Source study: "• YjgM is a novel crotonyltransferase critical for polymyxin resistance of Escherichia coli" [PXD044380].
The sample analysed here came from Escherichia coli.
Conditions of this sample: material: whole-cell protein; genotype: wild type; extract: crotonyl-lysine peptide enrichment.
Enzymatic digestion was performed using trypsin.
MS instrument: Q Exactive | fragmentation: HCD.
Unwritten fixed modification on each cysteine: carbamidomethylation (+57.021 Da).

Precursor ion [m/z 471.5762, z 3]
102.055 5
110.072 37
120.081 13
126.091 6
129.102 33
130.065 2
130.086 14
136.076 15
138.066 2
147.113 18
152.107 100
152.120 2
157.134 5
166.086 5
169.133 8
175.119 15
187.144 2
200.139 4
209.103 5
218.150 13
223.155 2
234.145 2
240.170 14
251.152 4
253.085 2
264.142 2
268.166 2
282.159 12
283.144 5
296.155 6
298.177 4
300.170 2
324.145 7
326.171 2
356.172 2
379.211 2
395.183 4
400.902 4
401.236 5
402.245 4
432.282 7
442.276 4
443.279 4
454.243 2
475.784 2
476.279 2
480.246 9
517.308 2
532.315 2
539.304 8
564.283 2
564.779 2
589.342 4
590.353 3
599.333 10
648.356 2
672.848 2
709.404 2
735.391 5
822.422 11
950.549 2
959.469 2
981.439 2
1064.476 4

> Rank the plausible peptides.
1) K(+68.03)AWHSSSETIAK [90%]

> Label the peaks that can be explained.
{"imm(E)": 102.06, "imm(H)": 110.07, "y(1)-H2O": 129.10, "y(1)-NH3": 130.09, "y(1)": 147.11, "a(1)": 169.13, "y(2)-H2O": 200.14, "y(2)": 218.15, "a(2)": 240.17, "b(2)": 268.17, "b(4)++": 296.16, "AWH internal": 395.18, "y(4)": 432.28, "b(3)": 454.24, "y(9)++": 480.25, "y(10)-H2O++": 564.28, "y(6)": 648.36, "y(7)": 735.39, "y(8)": 822.42, "y(9)": 959.47, "b(8)": 981.44, "b(9)-H2O": 1064.48}

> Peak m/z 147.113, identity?
Ion y(1) is the peak at m/z 147.113: the last residue (K), charge 1+.

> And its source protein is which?
Alkyl hydroperoxide reductase C (ahpC, P0AE10), residues 80 to 91.